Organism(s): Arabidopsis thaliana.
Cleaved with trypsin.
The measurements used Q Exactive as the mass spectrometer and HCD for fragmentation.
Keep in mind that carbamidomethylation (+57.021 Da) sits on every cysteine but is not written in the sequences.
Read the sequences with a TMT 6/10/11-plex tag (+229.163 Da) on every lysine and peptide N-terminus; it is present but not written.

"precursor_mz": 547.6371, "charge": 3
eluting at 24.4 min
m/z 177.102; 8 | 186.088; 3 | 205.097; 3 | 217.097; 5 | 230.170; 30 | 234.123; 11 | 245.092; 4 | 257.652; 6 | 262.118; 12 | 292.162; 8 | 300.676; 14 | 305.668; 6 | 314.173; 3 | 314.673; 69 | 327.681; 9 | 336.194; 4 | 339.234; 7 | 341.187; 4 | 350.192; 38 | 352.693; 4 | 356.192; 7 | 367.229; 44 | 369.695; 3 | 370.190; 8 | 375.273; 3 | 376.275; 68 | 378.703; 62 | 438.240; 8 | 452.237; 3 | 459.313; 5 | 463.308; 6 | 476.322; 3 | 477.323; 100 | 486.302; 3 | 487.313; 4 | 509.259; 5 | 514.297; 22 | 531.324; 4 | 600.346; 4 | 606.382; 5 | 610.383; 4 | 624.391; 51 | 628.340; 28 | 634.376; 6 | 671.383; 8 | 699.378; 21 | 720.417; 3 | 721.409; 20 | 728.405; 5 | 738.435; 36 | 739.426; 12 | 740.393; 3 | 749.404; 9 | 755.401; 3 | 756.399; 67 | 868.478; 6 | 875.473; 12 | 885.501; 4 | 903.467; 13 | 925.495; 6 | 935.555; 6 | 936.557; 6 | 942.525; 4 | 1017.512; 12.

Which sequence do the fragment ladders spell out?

Taking the precursor at m/z 547.6371 with its charge of 3+, we get a neutral mass of 1639.889 Da.

Reading the y ions from the C-terminus, with water plus a proton (19.018) as the start:
y1 376.275: +357.257 = K(+229.16)
y2 477.323: +101.048 = T
y3 624.391: +147.068 = F
y4 738.435: +114.044 = N
y5 885.501: +147.066 = F
y6 942.525: +57.024 = G
Last y ion to MH+: 698.37 = a gap (residues unknown)

We read the b series from the N-terminus, starting from a proton (1.007):
b1 367.229: +366.222 = H with the terminal +229.16
b2 514.297: +147.068 = F
b3 628.340: +114.043 = N
b4 699.378: +71.038 = A
b5 756.399: +57.021 = G
b6 903.467: +147.068 = F
b7 1017.512: +114.045 = N
Mass difference, last b ion to MH+ minus H2O: 605.37 = a gap (residues unknown)

This spectrum was matched to HFNAGFNFTK, which has a computed mass of 1639.888 Da.

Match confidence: firm, 99%
Peak annotations: 477.32 [y2] | 314.67 [b3++] | 376.28 [y1] | 756.40 [b5] | 378.70 [b5++] | 624.39 [y3] | 367.23 [b1] | 350.19 [b4++] | 738.44 [y4] | 230.17 [tag ion] | 628.34 [b3] | 514.30 [b2] | 699.38 [b4] | 721.41 [y4-NH3] | 903.47 [b6] | 262.12 [internal FN] | 875.47 [a6] | 1017.51 [b7] | 234.12 [internal FN-CO] | 671.38 [a4] | 370.19 [b5-NH3++] | 177.10 [internal GF-CO] | 339.23 [a1] | 257.65 [b2++] | 868.48 [y5-NH3] | 305.67 [b3-H2O++] | 925.50 [y6-NH3] | 606.38 [y3-H2O] | 509.26 [b7++] | 459.31 [y2-H2O] | 728.41 [a5] | 885.50 [y5] | 341.19 [b4-H2O++] | 942.53 [y6] | 600.35 [a3] | 452.24 [b6++] | 486.30 [a2] | 369.70 [b5-H2O++] | 205.10 [internal GF] | 720.42 [y4-H2O] | 186.09 [internal NA]